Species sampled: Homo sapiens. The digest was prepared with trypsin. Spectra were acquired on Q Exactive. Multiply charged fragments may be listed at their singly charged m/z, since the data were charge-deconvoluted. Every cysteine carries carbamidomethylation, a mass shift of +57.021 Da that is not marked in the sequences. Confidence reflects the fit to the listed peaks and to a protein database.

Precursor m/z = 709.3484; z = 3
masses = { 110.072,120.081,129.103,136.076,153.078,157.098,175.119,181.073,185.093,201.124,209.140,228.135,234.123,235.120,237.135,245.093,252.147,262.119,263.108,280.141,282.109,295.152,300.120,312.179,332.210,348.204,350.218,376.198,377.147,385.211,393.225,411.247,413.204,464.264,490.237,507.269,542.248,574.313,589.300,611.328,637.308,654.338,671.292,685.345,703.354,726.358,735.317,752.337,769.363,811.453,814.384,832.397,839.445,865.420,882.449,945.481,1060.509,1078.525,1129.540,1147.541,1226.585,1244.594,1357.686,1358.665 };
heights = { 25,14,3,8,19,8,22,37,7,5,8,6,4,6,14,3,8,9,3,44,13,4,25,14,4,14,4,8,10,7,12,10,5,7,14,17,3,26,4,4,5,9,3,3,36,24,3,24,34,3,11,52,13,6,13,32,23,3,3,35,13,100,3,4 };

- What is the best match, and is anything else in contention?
  (carb)-HVINFDLPSDIEEYVHR
Match confidence: fairly confident, 90%

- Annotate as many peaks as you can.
  H immonium 110.07, F immonium 120.08, Y immonium 136.08, a1 153.08, int. PS-CO 157.10, y1 175.12, b1 181.07, int. PS 185.09, int. VH-CO 209.14, int. IN 228.14, int. NF-CO 234.12, int. VH 237.14, a2 252.15, int. NF 262.12, b2 280.14, int. PSD-H2O 282.11, y2-NH3 295.15, int. PSD 300.12, y2 312.18, int. NFD 377.15, b3 393.23, y3 411.25, int. DLPS 413.20, b4-NH3 490.24, b4 507.27, int. PSDIE 542.25, y4 574.31, b5-NH3 637.31, b5 654.34, int. PSDIEE 671.29, y5-H2O 685.35, y5 703.35, b6-NH3 752.34, b6 769.36, y6-H2O 814.38, y6 832.40, b7-NH3 865.42, b7 882.45, y7 945.48, y8 1060.51, y9-H2O 1129.54, y9 1147.54, y10-H2O 1226.59, y10 1244.59, y11 1357.69

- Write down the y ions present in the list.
  y1, y2, y3, y4, y5, y6, y7, y8, y9, y10 and y11.

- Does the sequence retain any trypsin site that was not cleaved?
  No site was missed.

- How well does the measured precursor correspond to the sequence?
  Since the calculated m/z is 709.3482, the error works out to +0.2 ppm.

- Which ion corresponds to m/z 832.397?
  m/z 832.397 is assigned as y6, that is, the last 6 residues (EEYVHR), charge 1+.